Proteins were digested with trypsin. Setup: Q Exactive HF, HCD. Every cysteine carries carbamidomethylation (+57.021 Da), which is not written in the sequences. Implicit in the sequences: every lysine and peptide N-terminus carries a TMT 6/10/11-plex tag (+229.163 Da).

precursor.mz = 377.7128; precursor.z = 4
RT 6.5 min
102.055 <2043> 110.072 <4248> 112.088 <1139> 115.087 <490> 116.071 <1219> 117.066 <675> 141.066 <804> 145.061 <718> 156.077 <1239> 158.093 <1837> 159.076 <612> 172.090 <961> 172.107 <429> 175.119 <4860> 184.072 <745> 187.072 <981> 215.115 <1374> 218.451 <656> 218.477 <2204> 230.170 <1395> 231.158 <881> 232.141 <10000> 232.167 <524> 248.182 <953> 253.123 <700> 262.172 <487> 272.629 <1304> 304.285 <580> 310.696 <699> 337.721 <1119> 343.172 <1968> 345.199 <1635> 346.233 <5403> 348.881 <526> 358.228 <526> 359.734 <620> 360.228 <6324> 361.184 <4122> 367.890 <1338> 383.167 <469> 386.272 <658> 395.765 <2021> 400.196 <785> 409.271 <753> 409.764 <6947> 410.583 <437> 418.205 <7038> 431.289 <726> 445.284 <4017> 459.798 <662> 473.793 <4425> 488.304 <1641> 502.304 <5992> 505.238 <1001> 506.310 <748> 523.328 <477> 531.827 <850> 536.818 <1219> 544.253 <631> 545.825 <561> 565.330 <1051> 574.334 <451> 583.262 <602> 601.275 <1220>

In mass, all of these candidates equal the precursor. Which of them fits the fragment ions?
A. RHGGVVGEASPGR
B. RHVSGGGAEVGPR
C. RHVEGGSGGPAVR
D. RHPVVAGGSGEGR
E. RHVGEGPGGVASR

The peptide is RHPVVAGGSGEGR (D).

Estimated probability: 0.99
Peak annotations:
102.055 → E immonium
110.072 → H immonium
112.088 → R-NH3 immonium
117.066 → internal GS-CO
145.061 → internal GS
158.093 → y1-NH3
159.076 → internal GE-CO
172.090 → y3-H2O^2
175.119 → y1
187.072 → internal GE
215.115 → y2-NH3
230.170 → cleaved tag
232.141 → y2
253.123 → y5^2
262.172 → b2^2
272.629 → y6-H2O^2
310.696 → b3^2
343.172 → y3-H2O
360.228 → b4^2
361.184 → y3
386.272 → b1
400.196 → y4-H2O
409.764 → b5^2
418.205 → y4
445.284 → b6^2
473.793 → b7^2
502.304 → b8^2
505.238 → y5
506.310 → b2-NH3
523.328 → b2
536.818 → b9-H2O^2
544.253 → y6-H2O
545.825 → b9^2
565.330 → b10-H2O^2
574.334 → b10^2
601.275 → y7-H2O